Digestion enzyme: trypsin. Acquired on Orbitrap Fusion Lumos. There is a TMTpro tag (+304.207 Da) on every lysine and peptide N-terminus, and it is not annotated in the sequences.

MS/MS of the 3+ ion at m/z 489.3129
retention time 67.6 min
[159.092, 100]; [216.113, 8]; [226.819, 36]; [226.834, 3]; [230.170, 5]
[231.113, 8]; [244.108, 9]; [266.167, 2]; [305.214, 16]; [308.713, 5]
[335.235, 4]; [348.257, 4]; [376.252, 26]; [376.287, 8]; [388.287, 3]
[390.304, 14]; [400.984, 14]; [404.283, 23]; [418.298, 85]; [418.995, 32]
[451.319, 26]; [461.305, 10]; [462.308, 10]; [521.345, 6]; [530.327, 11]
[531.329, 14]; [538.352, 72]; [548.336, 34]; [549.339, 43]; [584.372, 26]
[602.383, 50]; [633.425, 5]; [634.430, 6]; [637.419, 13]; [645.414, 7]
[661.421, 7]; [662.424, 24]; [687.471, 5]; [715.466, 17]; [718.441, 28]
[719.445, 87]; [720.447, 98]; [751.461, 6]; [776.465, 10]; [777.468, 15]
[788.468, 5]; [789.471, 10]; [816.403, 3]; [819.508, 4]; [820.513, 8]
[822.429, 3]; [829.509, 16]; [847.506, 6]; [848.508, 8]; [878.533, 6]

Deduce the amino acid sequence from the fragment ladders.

The precursor sits at m/z 489.3129 with charge 3+, so the neutral mass is 1464.917 Da.

y-ion series, C-terminus onward, starting at 19.018 (water plus a proton):
y1 451.319: +432.301 = K(+304.21)
y2 538.352: +87.033 = S
y3 637.419: +99.067 = V
y4 751.461: +114.042 = N
Final y -> MH+: 714.46 = a gap (residues unknown)

b ladder (N-terminus first), start = proton (1.007):
b1 418.298: +417.291 = L/I with the terminal +304.21
b3 602.383: +184.085 = a gap (could be P + S, in either order)
b4 715.466: +113.083 = L/I
b5 829.509: +114.043 = N
Delta (MH+ - H2O - last b): 618.40 = a gap (residues unknown)

The steps fix L[gap 184.085]LNVSK, where a mass stands for residues that they leave open. L stands for leucine or isoleucine, which have the same mass.

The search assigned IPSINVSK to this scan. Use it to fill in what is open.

184.085 = PS (calculated 184.085)
Peptide mass: 1464.916 Da (calculated).

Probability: 0.99
Assignments:
418.30: b(1)
538.35: y(2)
602.38: b(3)
451.32: y(1)
584.37: b(3)-18
715.47: b(4)
305.21: cleaved tag
829.51: b(5)
390.30: a(1)
637.42: y(3)
751.46: y(4)
687.47: a(4)